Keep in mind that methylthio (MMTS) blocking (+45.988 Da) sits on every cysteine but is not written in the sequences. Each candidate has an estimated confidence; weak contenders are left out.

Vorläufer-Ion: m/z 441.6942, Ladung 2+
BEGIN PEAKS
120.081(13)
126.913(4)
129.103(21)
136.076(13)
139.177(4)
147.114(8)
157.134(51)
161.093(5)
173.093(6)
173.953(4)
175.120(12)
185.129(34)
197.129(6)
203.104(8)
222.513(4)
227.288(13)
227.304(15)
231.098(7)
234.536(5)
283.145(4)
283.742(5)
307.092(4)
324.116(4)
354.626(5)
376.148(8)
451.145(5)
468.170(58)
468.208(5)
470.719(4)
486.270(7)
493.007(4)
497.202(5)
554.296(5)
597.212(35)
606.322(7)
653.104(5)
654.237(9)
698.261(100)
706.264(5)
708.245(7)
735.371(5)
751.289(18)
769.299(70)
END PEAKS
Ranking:
  IATEGSCR | almost certain, 99%
Mods: only the fixed ones; Calculated monoisotopic mass: 881.3735 Da; Precursor mass error: +0.4 ppm; Matched intensity: 68%; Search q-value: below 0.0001; Observed mass: 881.374 Da
Explained peaks: {"y6": 698.261, "y7": 769.299, "y4": 468.170, "a2": 157.134, "y5": 597.212, "b2": 185.129, "y7-H2O": 751.289, "y1": 175.120, "int TE-CO": 203.104, "y7-H2O^2": 376.148, "int TE": 231.098, "int AT": 173.093, "y4-NH3": 451.145, "y2-NH3": 307.092, "y2": 324.116}

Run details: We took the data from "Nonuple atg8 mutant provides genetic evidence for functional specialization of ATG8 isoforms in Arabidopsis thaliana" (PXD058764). Sample origin: Arabidopsis thaliana. Experimental condition: strain: Col-0; material: seedlings, 7-day-old; extract: streptavidin pull-down of biotinylated proteins, on-bead trypsin digest. Cleaved with trypsin. How were the spectra acquired? On Orbitrap Exploris 480, using HCD.